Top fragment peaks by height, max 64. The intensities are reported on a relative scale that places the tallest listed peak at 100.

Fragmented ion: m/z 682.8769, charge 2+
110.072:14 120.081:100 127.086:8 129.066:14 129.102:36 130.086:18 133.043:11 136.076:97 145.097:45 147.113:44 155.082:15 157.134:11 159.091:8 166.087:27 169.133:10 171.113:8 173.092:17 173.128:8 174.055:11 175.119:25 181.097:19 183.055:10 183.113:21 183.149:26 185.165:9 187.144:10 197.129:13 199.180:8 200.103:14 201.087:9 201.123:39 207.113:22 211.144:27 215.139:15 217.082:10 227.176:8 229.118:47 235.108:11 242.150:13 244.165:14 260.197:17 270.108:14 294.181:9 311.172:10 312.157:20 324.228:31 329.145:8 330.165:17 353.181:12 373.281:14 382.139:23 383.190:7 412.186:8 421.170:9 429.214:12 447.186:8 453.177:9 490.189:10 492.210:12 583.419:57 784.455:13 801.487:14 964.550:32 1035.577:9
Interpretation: LDTAYW[+31.9898]PLLLK
Est. probability: 0.90
Alternative assignments: -
Modified residues: dioxidation on W6 | Mass error: +0.4 ppm | Matched intensity: 42% | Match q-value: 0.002 | Observed mass: 1363.739 Da | Order not fixed by the main ion series: L1-D2, P7-L8
Fragment matches: y1-H2O at 129.102, y1-NH3 at 130.086, imm Y at 136.076, y1 at 147.113, imm W at 159.091, a2 at 201.123, b2 at 229.118, y2 at 260.197, b3-H2O at 312.157, int PLL at 324.228, b3 at 330.165, y3 at 373.281, b4-H2O at 383.190, int W[+31.9898]PL at 429.214, int AYW[+31.9898] at 453.177, y5 at 583.419, y6-NH3 at 784.455, y6 at 801.487, y7 at 964.550

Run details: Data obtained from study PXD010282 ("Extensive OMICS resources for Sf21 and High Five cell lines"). Organisms in this study: Spodoptera frugiperda and Trichoplusia ni. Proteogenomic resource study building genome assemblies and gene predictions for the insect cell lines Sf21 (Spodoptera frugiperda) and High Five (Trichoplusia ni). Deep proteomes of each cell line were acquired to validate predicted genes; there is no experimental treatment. Experimental condition: strain: Sf21; material: cells; extract: tryptic peptides, high pH reversed-phase prefractionated; method: MaxQuant Andromeda peak list, HCD FTMS. The proteins underwent trypsin digestion. Processing: isotope clusters collapsed and converted to charge 1; other peaks left as measured.